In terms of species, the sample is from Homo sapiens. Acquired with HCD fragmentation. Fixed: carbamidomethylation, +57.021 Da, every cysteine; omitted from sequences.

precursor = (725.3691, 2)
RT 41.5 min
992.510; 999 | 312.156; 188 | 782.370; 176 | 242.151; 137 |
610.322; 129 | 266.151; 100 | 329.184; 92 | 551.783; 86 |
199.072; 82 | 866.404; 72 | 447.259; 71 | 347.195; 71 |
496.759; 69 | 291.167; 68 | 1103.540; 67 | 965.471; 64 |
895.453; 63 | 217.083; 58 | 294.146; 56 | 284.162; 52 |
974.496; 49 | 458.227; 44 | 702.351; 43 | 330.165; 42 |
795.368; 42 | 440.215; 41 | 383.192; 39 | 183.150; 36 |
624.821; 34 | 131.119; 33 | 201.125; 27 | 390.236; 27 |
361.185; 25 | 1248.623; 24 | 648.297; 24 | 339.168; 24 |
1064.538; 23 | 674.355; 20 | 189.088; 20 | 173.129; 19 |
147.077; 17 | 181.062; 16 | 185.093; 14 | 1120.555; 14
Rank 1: ESLQPLGDYGVGSK
Certainty: 99%
PTMs: none
Elemental formula: C63H100N16O23
Calculated monoisotopic mass: 1448.7147 Da
Matched intensity: 76%
Source protein: C-Jun-amino-terminal kinase-interacting protein 3 (MAPK8IP3, Q9UPT6)
Neutral mass: 1448.724 Da
Explained peaks:
* 992.510 = y10+
* 312.156 = b3-H2O+
* 782.370 = y8+
* 242.151 = int LQ
* 610.322 = y6+
* 329.184 = int SLQ
* 551.783 = y11-H2O++
* 199.072 = b2-H2O+
* 447.259 = y5+
* 496.759 = y10++
* 291.167 = y3+
* 1103.540 = y11-NH3+
* 895.453 = y9+
* 217.083 = b2+
* 974.496 = y10-H2O+
* 458.227 = b4+
* 330.165 = b3+
* 440.215 = b4-H2O+
* 383.192 = int PLGD
* 201.125 = int SL
* 390.236 = y4+
* 189.088 = a2+
* 173.129 = int SL-CO